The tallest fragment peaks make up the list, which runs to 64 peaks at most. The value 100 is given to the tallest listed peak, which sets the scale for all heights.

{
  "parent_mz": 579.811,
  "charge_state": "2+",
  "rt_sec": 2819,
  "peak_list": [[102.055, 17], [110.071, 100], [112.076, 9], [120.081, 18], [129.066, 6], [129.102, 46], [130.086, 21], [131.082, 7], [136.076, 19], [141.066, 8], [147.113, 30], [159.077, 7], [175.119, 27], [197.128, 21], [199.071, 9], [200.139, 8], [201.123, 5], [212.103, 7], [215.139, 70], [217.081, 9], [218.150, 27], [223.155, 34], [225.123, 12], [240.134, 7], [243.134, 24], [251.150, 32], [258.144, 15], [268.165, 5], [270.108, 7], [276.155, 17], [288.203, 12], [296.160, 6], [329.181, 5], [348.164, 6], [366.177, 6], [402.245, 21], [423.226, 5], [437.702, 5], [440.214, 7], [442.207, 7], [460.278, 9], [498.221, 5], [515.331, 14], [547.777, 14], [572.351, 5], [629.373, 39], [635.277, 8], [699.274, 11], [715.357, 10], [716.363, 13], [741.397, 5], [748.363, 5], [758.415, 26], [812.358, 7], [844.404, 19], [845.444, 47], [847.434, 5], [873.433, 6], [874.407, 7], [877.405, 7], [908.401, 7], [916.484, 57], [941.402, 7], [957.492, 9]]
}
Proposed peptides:
* ELASENINLR | 0.99
Modifications: none; Matched intensity: 36%; Protein match: Pleckstrin homology-like domain family B member 2 (PHLDB2, Q86SQ0); Location: 228-237; Precursor neutral mass: 1157.607 Da; Order taken from the database: E1-L2
Ions assigned: 175.12 is y1 | 288.20 is y2 | 402.25 is y3 | 515.33 is y4 | 629.37 is y5 | 758.42 is y6 | 845.44 is y7 | 423.23 is y7++ | 916.48 is y8 | 243.13 is b2 | 225.12 is b2-H2O | 296.16 is b3-H2O | 102.06 is a1 | 215.14 is a2

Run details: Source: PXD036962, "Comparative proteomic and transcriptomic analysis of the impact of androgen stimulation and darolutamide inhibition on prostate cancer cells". The sample was taken from Homo sapiens. Experimental condition: strain: VCaP; material: prostate cancer cell line. Cleaved with trypsin. Acquisition: HCD on Q Exactive Plus.